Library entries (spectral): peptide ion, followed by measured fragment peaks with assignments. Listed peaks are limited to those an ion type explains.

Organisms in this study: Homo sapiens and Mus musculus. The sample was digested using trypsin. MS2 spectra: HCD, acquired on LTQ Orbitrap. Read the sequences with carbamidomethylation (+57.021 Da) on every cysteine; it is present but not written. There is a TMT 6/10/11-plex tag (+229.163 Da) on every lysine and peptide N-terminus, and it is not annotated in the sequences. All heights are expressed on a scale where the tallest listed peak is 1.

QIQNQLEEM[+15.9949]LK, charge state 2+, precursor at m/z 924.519
230.169 -> I=1.000 = intact tag
330.233 -> I=0.158 = a1
358.228 -> I=0.347 = b1
376.275 -> I=0.384 = y1
443.317 -> I=0.066 = a2
471.312 -> I=0.127 = b2
489.358 -> I=0.066 = y2
572.394 -> I=0.096 = y3-CH4SO
599.369 -> I=0.098 = b3
713.410 -> I=0.109 = b4
813.472 -> I=0.057 = a5
830.477 -> I=0.090 = y5-CH4SO
841.468 -> I=0.141 = b5
892.515 -> I=0.122 = precursor-CH4SO^2
954.552 -> I=0.081 = b6
1083.592 -> I=0.096 = b7
1212.632 -> I=0.081 = b8
Match confidence: 99%

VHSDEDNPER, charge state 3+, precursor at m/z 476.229
110.071 -> I=0.616 = immonium H
158.092 -> I=0.081 = y1-NH3
175.119 -> I=0.600 = y1
199.107 -> I=0.068 = internal PE-CO
201.110 -> I=0.085 = y3^2
203.066 -> I=0.074 = internal SD
227.102 -> I=0.129 = internal PE
230.170 -> I=0.598 = intact tag
233.652 -> I=0.512 = b2^2
268.163 -> I=0.084 = b3-H2O^2
277.168 -> I=0.168 = b3^2
286.150 -> I=0.067 = y2-H2O
301.243 -> I=0.450 = a1
304.161 -> I=0.111 = y2
325.676 -> I=0.289 = b4-H2O^2
329.238 -> I=1.000 = b1
334.681 -> I=0.463 = b4^2
384.187 -> I=0.267 = y3-NH3
399.202 -> I=0.067 = b5^2
401.214 -> I=0.576 = y3
438.302 -> I=0.132 = a2
447.711 -> I=0.078 = b6-H2O^2
456.716 -> I=0.100 = b6^2
466.297 -> I=0.412 = b2
498.230 -> I=0.168 = y4-NH3
515.256 -> I=0.470 = y4
630.282 -> I=0.171 = y5
668.355 -> I=0.119 = b4
741.313 -> I=0.089 = y6-H2O
759.324 -> I=0.140 = y6
874.350 -> I=0.095 = y7
961.382 -> I=0.082 = y8
Match confidence: 99%